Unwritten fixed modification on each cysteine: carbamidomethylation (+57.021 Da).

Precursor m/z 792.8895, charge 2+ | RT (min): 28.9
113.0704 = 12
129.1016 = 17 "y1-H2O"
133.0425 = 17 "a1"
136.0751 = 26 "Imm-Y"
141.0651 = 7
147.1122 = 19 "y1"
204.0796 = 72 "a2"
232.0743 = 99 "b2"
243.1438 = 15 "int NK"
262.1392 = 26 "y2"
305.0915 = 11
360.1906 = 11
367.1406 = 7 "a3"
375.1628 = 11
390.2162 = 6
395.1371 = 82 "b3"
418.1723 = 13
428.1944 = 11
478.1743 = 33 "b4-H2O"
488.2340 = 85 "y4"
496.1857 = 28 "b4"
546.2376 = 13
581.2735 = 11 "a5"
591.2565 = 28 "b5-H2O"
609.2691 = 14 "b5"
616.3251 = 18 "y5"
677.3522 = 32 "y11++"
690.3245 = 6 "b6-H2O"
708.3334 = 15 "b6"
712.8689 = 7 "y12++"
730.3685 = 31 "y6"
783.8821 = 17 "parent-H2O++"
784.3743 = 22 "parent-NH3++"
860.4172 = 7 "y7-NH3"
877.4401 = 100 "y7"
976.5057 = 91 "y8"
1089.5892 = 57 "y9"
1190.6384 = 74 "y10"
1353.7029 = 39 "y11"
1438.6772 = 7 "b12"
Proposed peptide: CAYTLVFNKPEDK, almost certain, 99%
Mods: only the fixed ones
Chemical formula: C71H109N17O22S
Calculated mass: 1583.7654 Da
Error: -0.6 ppm
Explained intensity: 92%
Backbone bonds with an ion: 11 of 12
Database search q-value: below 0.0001
Protein: Ubiquitin-ribosomal protein eS31 fusion protein (NEZAVI_LOCUS2952, A0A9P0E8I5)
Species: Nezara viridula

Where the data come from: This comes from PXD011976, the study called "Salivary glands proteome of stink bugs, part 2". Organism: Nezara viridula. Recorded for this sample: material: salivary glands; sex and stage: mature female; extract: soluble protein extract, trypsin digest. The protease used was trypsin. The mass spectrometer used for acquisition was Q Exactive Plus.